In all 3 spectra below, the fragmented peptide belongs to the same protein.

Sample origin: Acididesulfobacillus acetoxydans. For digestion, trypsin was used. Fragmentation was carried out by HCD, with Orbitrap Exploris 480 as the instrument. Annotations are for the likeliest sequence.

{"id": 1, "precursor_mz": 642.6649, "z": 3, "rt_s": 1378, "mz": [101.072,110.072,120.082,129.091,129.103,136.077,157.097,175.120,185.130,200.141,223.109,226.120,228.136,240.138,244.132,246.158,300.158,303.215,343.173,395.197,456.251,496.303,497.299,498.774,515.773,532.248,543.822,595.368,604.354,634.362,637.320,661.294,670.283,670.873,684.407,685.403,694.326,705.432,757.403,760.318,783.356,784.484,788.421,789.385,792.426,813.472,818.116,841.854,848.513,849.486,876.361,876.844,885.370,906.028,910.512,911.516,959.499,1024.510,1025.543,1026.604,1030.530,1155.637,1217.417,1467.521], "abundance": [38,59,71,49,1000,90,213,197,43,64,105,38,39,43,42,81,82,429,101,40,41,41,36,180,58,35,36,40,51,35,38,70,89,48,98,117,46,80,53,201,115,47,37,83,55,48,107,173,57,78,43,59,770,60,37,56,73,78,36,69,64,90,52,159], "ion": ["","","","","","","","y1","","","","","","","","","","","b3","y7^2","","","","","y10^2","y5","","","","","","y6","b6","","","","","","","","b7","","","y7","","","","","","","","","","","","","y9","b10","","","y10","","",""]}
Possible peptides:
  RADPDDLLAGIKEENGGR [secure, 99%]

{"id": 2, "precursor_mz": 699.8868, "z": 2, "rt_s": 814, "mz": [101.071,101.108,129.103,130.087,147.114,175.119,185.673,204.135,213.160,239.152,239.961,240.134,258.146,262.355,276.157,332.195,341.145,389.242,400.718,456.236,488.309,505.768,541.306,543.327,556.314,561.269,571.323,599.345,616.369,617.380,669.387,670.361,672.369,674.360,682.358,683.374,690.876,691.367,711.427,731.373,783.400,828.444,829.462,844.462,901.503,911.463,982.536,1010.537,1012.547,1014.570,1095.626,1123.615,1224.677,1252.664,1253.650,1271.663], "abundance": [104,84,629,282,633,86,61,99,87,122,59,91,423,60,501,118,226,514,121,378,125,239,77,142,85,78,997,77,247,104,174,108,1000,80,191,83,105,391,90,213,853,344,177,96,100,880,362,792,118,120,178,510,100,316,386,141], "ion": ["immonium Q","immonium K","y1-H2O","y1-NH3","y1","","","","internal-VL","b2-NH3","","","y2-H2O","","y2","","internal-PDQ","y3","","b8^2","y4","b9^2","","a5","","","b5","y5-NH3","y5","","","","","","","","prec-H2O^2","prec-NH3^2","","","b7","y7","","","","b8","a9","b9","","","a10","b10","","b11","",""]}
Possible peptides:
  VRESVPDQVLEK [secure, 99%]

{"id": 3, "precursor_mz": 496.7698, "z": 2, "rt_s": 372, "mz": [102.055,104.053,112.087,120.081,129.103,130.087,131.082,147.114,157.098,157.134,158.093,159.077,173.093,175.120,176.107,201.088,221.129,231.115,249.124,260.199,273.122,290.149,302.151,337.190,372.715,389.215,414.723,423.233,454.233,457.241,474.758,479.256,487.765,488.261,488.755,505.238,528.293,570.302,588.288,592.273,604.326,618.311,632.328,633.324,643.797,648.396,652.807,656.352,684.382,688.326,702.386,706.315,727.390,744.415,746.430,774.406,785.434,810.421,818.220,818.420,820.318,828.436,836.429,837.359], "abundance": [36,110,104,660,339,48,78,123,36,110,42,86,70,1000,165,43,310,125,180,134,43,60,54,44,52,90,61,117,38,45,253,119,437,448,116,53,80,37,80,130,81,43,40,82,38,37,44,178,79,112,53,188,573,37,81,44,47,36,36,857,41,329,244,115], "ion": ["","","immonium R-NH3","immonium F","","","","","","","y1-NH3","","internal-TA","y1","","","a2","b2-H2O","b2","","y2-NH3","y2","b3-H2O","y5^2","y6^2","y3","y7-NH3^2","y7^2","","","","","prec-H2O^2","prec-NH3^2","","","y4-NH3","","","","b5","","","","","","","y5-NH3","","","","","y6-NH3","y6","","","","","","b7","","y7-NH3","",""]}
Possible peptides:
  FTAQRVDR [secure, 99%]

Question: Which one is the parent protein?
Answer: histidine kinase (DEACI_0998, A0A8S0Y274).

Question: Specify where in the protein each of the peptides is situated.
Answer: RADPDDLLAGIKEENGGR (6-23), VRESVPDQVLEK (161-172), FTAQRVDR (223-230).

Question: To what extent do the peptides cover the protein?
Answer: Sequence coverage: 38/905 residues, 4%.